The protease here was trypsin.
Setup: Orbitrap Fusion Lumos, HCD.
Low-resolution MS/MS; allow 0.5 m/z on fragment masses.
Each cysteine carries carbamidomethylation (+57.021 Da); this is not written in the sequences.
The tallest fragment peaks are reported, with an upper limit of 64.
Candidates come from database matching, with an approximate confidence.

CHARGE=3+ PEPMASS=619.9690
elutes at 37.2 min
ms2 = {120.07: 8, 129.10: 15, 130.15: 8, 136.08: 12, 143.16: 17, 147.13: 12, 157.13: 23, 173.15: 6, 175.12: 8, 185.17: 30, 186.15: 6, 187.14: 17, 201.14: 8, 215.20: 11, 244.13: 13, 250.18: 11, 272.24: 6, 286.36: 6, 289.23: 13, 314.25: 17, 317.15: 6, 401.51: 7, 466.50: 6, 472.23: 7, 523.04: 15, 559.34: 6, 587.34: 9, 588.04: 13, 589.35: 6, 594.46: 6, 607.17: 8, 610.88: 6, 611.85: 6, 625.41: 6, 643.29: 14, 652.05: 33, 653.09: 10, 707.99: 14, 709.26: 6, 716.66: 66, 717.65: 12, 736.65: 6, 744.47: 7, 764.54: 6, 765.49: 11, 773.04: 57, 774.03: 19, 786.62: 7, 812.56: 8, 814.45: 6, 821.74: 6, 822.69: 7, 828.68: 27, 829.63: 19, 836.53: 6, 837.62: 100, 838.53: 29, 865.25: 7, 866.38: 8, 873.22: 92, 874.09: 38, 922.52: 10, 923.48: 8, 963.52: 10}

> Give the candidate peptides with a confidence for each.
IAELEEELENERNNR (99%)

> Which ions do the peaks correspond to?
- y1, 175.12
- y2, 289.23
- y4, 559.34
- y7 2+, 466.50
- y8 2+, 523.04
- y9 2+, 587.34
- y10 2+, 652.05
- y11 2+, 716.66
- y12 2+, 773.04
- y13 2+, 837.62
- y14 2+, 873.22
- b2, 185.17
- b3, 314.25
- b7, 814.45
- y2-NH3, 272.24
- y13-H2O 2+, 828.68
- a3, 286.36
- a2 or y1-H2O, 157.13

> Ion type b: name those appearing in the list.
b2, b3 and b7.

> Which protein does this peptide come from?
Myosin heavy chain (A0A913XA98), residues 1101 to 1115 (other genes whose proteins hold it: 1).

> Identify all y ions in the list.
y1, y2, y4, y7, y8, y9, y10, y11, y12, y13 and y14.

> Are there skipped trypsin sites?
Missed cleavage count: 1; located after R12.